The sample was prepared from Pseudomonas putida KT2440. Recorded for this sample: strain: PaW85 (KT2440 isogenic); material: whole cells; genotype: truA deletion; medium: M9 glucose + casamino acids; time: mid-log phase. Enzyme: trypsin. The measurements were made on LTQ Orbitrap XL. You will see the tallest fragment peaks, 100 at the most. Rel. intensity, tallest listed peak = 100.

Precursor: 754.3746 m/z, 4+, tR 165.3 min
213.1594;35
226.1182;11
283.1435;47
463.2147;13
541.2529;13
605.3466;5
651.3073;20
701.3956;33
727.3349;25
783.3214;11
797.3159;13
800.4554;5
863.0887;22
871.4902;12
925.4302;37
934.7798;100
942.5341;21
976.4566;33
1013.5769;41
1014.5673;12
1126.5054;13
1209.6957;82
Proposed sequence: VISEGGDFNHGFTYSGHPVAAAVGLENLR
Probability correct: 0.65
Alternatives: VLSEGGDFNHGFTYSGHPVAAAVGLENLR (prob. 0.20)
Neutral mass: 3013.469 Da
Fragment annotation, taking the likeliest candidate:
y27+++: 934.78
y12: 1209.70
y10: 1013.58
b2: 213.16
y6: 701.40
y9: 942.53
y8: 871.49
y7: 800.46
y12++: 605.35